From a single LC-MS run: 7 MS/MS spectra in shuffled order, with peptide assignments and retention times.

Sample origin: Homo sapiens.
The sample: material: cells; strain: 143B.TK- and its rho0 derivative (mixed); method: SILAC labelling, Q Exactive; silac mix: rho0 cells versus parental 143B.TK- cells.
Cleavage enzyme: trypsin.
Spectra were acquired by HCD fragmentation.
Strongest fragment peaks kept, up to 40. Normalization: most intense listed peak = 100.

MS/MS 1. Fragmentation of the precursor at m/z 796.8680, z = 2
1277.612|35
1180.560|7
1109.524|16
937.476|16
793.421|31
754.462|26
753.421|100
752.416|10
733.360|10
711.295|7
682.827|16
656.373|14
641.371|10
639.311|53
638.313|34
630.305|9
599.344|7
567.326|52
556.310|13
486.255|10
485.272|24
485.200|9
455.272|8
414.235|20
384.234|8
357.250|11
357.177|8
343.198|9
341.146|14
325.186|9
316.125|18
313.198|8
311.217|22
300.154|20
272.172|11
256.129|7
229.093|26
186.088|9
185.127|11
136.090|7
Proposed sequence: (carb)-GQSPAGDGSPEPPTPR - 99%
Fragment annotation: b_2 = 229.093, int. SPA = 256.129, y_2 = 272.172, b_3 = 316.125, int. PAGD = 341.146, int. PAGDGS = 485.200, y_5 = 567.326, y_13-H2O²⁺ = 630.305, y_13²⁺ = 639.311, y_14²⁺ = 682.827, y_7 = 793.421, y_9 = 937.476, y_11 = 1109.524, y_12 = 1180.560, y_13 = 1277.612
Eluted at 46.2 min

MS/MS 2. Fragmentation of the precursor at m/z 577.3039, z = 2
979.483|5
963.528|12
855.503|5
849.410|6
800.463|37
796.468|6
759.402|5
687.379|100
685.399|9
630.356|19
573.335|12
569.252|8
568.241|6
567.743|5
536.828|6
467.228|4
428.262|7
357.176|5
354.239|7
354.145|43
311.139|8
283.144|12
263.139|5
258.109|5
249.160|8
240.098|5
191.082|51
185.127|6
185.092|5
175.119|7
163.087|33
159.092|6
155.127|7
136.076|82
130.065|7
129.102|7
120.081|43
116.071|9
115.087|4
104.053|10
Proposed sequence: (carb)-FYLGGPTSIR - 99%
Fragment annotation: imm(F) = 120.081, imm(Y) = 136.076, a_1 = 163.087, y_1 = 175.119, b_1 = 191.082, b_2 = 354.145, b_3 = 467.228, y_5 = 573.335, y_6 = 630.356, y_7 = 687.379, y_8 = 800.463, y_9 = 963.528, b_9 = 979.483
Eluted at 167.0 min

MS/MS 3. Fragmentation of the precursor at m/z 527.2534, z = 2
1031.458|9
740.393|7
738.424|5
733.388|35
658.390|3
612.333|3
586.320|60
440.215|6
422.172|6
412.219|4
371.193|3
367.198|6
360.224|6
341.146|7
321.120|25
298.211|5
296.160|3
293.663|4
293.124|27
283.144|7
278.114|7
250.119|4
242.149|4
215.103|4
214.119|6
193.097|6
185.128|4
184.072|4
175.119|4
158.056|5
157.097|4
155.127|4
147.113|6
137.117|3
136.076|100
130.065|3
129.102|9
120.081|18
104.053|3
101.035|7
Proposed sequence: (carb)-GGYFPENVK - 99%
Fragment annotation: b_1 = 101.035, imm(F) = 120.081, y_1-H2O = 129.102, imm(Y) = 136.076, y_1 = 147.113, b_2 = 158.056, int. NV = 214.119, a_3 = 293.124, y_5²⁺ = 293.663, b_3 = 321.120, int. PEN = 341.146, y_3 = 360.224, y_6²⁺ = 367.198, y_7-NH3²⁺ = 440.215, y_5 = 586.320, y_6 = 733.388
Eluted at 90.9 min

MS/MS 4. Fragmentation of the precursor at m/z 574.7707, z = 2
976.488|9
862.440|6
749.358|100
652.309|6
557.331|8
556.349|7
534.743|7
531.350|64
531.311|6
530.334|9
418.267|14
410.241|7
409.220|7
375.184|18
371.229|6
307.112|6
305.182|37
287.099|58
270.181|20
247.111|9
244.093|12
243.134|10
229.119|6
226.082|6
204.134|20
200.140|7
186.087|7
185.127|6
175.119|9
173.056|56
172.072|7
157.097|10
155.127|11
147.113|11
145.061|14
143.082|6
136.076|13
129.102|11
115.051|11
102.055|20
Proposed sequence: (carb)-ENLPQDYAR - 99%
Fragment annotation: imm(E) = 102.055, imm(Y) = 136.076, a_1 = 145.061, b_1 = 173.056, y_1 = 175.119, int. QD = 244.093, b_2 = 287.099, y_6²⁺ = 375.184, y_3 = 409.220, y_5 = 652.309, y_6 = 749.358, y_7 = 862.440, y_8 = 976.488
Eluted at 58.5 min

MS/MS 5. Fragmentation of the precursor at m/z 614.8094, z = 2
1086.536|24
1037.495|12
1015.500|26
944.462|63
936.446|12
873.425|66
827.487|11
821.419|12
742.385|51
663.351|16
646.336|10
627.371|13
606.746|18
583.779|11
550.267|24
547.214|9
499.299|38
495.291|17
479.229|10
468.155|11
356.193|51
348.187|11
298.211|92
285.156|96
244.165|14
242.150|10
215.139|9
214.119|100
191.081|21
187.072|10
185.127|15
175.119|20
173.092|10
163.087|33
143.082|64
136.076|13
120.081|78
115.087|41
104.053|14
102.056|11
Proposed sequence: (carb)-VAAAMENPNLR - 99%
Fragment annotation: imm(E) = 102.056, imm(M) = 104.053, a_1 = 115.087, b_1 = 143.082, y_1 = 175.119, b_2 = 214.119, b_3 = 285.156, b_4 = 356.193, y_4 = 499.299, y_6 = 742.385, y_7 = 873.425, y_8 = 944.462, y_9 = 1015.500, y_10 = 1086.536
Eluted at 122.5 min

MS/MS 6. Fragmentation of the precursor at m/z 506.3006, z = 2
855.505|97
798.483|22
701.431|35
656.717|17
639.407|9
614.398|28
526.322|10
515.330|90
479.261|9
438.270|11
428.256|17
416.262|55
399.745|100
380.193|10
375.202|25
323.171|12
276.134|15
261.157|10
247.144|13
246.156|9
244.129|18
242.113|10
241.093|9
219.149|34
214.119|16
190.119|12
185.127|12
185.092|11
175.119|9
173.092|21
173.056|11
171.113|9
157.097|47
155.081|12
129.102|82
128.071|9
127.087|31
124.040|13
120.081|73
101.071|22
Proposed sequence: (carb)-LGPSVVGLAR - 99%
Fragment annotation: int. GP-CO = 127.087, a_1 = 129.102, int. GP = 155.081, b_1 = 157.097, int. GL = 171.113, y_1 = 175.119, int. PS = 185.092, int. LA = 185.127, b_2 = 214.119, int. GPS = 242.113, y_2 = 246.156, b_4-H2O = 380.193, y_8²⁺ = 399.745, y_4 = 416.262, y_9²⁺ = 428.256, b_5-H2O = 479.261, y_5 = 515.330, y_6 = 614.398, y_7 = 701.431, y_8 = 798.483, y_9 = 855.505
Eluted at 160.2 min

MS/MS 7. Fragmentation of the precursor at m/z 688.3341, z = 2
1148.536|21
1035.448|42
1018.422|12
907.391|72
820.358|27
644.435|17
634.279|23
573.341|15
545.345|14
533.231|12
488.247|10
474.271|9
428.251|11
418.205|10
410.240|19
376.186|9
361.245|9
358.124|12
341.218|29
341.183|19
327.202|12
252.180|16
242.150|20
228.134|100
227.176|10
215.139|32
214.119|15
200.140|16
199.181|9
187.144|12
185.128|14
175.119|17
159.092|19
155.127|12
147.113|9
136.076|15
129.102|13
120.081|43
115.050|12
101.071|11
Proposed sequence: (carb)-AILQSWTDNER - 99%
Fragment annotation: imm(Q) = 101.071, b_1 = 115.050, imm(W) = 159.092, y_1 = 175.119, int. IL-CO = 199.181, a_2 = 200.140, int. IL = 227.176, b_2 = 228.134, int. LQ = 242.150, b_3 = 341.218, y_3 = 418.205, y_4 = 533.231, y_5 = 634.279, y_6 = 820.358, y_7 = 907.391, y_8-NH3 = 1018.422, y_8 = 1035.448, y_9 = 1148.536
Eluted at 167.1 min